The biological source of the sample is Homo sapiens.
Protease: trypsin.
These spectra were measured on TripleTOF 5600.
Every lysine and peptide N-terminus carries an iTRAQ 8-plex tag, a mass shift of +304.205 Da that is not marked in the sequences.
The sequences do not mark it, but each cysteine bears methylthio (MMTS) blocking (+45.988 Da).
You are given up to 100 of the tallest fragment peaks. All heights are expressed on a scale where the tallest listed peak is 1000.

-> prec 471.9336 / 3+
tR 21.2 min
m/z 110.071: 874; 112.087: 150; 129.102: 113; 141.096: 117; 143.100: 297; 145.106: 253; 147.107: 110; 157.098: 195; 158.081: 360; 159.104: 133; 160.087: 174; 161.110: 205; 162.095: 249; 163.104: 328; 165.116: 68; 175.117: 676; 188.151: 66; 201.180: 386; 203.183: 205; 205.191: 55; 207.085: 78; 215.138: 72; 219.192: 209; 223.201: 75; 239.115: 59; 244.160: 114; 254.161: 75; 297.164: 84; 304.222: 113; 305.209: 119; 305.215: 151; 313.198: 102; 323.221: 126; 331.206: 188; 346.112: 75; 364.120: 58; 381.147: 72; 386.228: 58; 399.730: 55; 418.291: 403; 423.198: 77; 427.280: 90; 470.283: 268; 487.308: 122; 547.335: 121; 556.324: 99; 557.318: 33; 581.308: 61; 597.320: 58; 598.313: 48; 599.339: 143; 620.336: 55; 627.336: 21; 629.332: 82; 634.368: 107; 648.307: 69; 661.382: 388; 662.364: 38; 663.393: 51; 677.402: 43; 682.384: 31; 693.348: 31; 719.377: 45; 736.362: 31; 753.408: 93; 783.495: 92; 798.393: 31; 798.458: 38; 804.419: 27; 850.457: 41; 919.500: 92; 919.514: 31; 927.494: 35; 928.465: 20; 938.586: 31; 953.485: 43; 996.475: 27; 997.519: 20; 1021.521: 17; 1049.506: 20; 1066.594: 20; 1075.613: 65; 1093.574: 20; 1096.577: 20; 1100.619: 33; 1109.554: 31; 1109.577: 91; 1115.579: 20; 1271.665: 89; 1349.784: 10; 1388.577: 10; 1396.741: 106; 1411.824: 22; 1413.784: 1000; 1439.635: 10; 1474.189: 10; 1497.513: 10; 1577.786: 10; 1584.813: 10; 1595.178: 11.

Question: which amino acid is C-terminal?
R (arginine).

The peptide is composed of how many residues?
Peptide length = 9 residues.

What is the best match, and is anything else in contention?
IENHEGVRR
Assignment confidence: 98%

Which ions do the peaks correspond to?
110.071 -> Imm-H, 112.087 -> Imm-R-NH3, 175.117 -> y1, 244.160 -> y4++, 305.209 -> cleaved tag, 313.198 -> GVR internal, 381.147 -> ENH internal, 399.730 -> b4++, 418.291 -> b1, 423.198 -> HEGV internal, 470.283 -> y4-NH3, 487.308 -> y4, 547.335 -> b2, 620.336 -> b8++, 661.382 -> b3, 753.408 -> y6, 927.494 -> b5, 1413.784 -> p

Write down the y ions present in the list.
y1, y4 and y6.

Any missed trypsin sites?
Missed cleavages: 1; C-terminal to R8.

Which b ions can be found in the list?
b1, b2, b3, b4, b5 and b8.